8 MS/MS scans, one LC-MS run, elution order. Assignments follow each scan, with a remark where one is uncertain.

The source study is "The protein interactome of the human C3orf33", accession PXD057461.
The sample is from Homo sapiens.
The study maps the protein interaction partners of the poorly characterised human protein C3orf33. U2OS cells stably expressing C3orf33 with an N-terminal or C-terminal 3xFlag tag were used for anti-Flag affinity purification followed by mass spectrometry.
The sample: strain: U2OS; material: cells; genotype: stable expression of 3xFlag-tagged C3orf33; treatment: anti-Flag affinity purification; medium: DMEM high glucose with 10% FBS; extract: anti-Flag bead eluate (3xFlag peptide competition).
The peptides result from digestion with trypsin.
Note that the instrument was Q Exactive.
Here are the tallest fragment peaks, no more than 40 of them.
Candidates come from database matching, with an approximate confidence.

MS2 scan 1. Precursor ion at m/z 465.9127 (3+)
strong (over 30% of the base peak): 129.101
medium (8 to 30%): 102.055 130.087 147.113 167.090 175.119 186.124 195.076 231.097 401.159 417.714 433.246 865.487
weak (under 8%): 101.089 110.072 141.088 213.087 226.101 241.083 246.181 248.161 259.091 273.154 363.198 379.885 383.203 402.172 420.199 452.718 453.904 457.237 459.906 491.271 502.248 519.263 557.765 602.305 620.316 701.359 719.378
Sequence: EESGKPGAH(+57.02)VTVK
Assignment confidence: very weak, 35%
Annotation: 129.101 [y1-H2O], 130.087 [y1-NH3], 433.246 [y8++], 147.113 [y1], 102.055 [a1], 865.487 [y8], 231.097 [a2], 459.906 [prec-H2O+++], 420.199 [internal PGAH(+57.02)], 241.083 [b2-H2O], 110.072 [imm. H], 620.316 [internal PGAH(+57.02)VT], 273.154 [internal SGK], 519.263 [internal PGAH(+57.02)V], 246.181 [y2], 379.885 [y11+++], 259.091 [b2]

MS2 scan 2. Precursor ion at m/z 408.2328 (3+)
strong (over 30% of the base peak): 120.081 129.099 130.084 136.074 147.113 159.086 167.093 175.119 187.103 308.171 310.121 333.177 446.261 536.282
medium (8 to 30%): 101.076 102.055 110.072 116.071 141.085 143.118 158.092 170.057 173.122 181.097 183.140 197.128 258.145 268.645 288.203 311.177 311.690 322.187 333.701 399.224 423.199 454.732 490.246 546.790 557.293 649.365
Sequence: (+57.02)-LLHDLQIGEK
Assignment confidence: very weak, 35%
Could also be: LLH(+57.02)DLQIGEK (very weak, 35%)
The fragments leave the site open.
Annotation, taking the likeliest candidate: 130.084 [y1-NH3], 147.113 [y1], 333.177 [y3], 167.093 [y3++], 536.282 [b4], 446.261 [y4], 102.055 [imm. E], 143.118 [a1], 649.365 [b5], 110.072 [imm. H], 258.145 [y2-H2O], 268.645 [b4++], 557.293 [y5-NH3]

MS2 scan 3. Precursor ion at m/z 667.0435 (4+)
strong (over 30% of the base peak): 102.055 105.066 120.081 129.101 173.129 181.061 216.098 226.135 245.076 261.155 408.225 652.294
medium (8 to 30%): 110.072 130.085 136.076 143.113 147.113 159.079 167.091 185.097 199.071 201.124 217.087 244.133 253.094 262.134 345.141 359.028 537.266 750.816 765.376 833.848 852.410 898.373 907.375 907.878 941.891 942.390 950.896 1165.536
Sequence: SQEEPKDTFEH(+57.02)DPSESIDEFNK
Assignment confidence: very weak, 25%
Could also be: SQEEPKDTFE(+57.02)HDPSESIDEFNK (very weak, 5%)
The fragments leave the site open.
Annotation, taking the likeliest candidate: 129.101 [y1-H2O], 652.294 [y5], 216.098 [b2], 120.081 [imm. F], 261.155 [y2], 408.225 [y3], 173.129 [internal SI-CO], 102.055 [imm. E], 245.076 [internal DE], 537.266 [y4], 942.390 [b16-NH3++], 199.071 [b2-NH3], 147.113 [y1], 130.085 [y1-NH3], 110.072 [imm. H], 750.816 [b12++], 345.141 [b3], 852.410 [y7], 1165.536 [y10], 907.878 [b15++ isotope], 941.891 [b16-H2O++], 765.376 [y6], 950.896 [b16++], 201.124 [internal SI], 833.848 [b14-H2O++], 898.373 [b8-NH3], 907.375 [b15++]

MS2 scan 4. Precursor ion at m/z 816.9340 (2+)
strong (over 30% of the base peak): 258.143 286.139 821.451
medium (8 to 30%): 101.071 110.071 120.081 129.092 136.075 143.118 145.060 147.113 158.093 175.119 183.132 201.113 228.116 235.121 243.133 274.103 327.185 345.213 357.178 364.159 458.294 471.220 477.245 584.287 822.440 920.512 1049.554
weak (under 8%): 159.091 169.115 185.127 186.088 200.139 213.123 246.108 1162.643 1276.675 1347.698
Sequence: (+57.02)-DLANLEVPHELPTK
Assignment confidence: weak, 60%
Could also be: D(+57.02)LANLEVPHELPTK (very weak, 10%)
The fragments leave the site open.
Annotation, taking the likeliest candidate: 258.143 [a2], 821.451 [y7], 286.139 [b2], 357.178 [b3], 345.213 [y3], 364.159 [internal PHE], 110.071 [imm. H], 471.220 [b4], 477.245 [internal PHEL], 920.512 [y8], 145.060 [a1], 243.133 [internal LE], 147.113 [y1], 158.093 [internal AN-CO], 1049.554 [y9], 458.294 [y4], 1162.643 [y10], 186.088 [internal AN], 185.127 [internal LA], 1276.675 [y11]

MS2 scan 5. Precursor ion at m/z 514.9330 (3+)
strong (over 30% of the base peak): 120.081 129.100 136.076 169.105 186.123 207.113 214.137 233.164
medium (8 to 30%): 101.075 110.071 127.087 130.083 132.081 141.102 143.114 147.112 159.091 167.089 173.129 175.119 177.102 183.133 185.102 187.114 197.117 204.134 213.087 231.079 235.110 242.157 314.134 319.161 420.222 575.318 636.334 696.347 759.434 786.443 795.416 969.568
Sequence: not identified

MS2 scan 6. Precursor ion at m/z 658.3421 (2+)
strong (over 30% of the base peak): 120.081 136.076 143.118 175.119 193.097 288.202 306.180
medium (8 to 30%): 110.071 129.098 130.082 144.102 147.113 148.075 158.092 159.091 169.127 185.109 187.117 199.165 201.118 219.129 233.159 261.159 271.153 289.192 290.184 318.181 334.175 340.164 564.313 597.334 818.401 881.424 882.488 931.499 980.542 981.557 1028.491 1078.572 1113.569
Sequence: (+57.02)-YFIRDEFLR
Assignment confidence: moderate, 70%
Annotation: 193.097 [a1], 175.119 [y1], 120.081 [imm. F], 288.202 [y2], 136.076 [imm. Y], 340.164 [a2], 931.499 [y7-NH3], 158.092 [y1-NH3], 564.313 [y4], 1028.491 [b7], 261.159 [internal FI], 1078.572 [y8-NH3]

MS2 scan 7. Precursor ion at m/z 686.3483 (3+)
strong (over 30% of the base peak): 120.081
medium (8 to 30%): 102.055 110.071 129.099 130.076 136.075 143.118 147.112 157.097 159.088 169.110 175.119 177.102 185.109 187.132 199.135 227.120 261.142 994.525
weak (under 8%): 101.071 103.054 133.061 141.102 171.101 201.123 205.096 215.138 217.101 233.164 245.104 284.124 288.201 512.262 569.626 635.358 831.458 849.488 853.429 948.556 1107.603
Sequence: FGFPEGSVELYAE(+57.02)KVATR
Assignment confidence: very weak, 20%
Could also be: FGFPEGSVELYAEK(+57.02)VATR (very weak, 15%)
The fragments leave the site open.
Annotation, taking the likeliest candidate: 120.081 [imm. F], 136.075 [imm. Y], 102.055 [imm. E], 175.119 [y1], 994.525 [y8], 177.102 [a2], 831.458 [y7], 205.096 [b2], 853.429 [y15++], 284.124 [internal PEG], 1107.603 [y9]

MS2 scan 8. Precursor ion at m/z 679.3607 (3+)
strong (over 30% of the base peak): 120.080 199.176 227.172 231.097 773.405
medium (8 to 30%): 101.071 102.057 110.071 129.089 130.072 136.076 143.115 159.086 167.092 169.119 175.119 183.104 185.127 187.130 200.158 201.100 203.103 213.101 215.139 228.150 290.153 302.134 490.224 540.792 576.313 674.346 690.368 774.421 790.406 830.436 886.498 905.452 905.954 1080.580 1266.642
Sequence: ILTEAEIDAH(+57.02)LVALAERD
Assignment confidence: moderate, 75%
Annotation: 227.172 [b2], 110.071 [imm. H], 905.954 [y16++ isotope], 886.498 [y8], 674.346 [y6], 790.406 [y14++], 905.452 [y16++], 1266.642 [y11], 1080.580 [y9], 540.792 [y9++], 302.134 [internal TEA], 690.368 [y12++], 490.224 [y4], 576.313 [y10++]